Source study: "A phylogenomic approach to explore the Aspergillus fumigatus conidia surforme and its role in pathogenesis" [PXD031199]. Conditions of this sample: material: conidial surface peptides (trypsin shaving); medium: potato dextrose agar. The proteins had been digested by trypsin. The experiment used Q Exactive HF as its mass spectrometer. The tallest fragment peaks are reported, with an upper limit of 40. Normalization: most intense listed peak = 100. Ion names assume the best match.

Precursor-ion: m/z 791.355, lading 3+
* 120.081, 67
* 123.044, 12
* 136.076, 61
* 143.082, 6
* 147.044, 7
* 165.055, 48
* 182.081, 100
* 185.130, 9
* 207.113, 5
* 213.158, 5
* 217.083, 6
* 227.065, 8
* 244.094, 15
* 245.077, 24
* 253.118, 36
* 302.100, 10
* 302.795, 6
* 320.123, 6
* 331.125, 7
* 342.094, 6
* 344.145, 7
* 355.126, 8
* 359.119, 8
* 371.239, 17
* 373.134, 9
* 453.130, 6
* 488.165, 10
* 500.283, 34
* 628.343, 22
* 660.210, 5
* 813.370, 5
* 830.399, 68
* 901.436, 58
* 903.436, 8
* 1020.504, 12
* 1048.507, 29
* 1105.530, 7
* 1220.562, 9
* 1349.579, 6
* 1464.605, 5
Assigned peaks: Imm-F at 120.081, Imm-Y at 136.076, int. AA at 143.082, y1 at 182.081, int. LA at 185.130, int. VL at 213.158, int. DE-CO at 217.083, int. DE-H2O at 227.065, int. DQ at 244.094, int. DE at 245.077, y2 at 253.118, int. GDE at 302.100, int. FGD at 320.123, int. QSD at 331.125, int. DEV at 344.145, int. EDQ-H2O at 355.126, int. DQD at 359.119, b3 at 371.239, int. EDQ at 373.134, int. DEDQ at 488.165, b4 at 500.283, b5 at 628.343, b7-NH3 at 813.370, b7 at 830.399, b8 at 901.436, a9 at 1020.504, b9 at 1048.507, b10 at 1105.530, b11 at 1220.562
Candidate: RTIEQSDAFGDEDQDEVLAAY
Posterior probability: 99%
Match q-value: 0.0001
Neutral mass: 2371.043 Da
Order taken from the database: R1-I3, S6-D7, E12-A19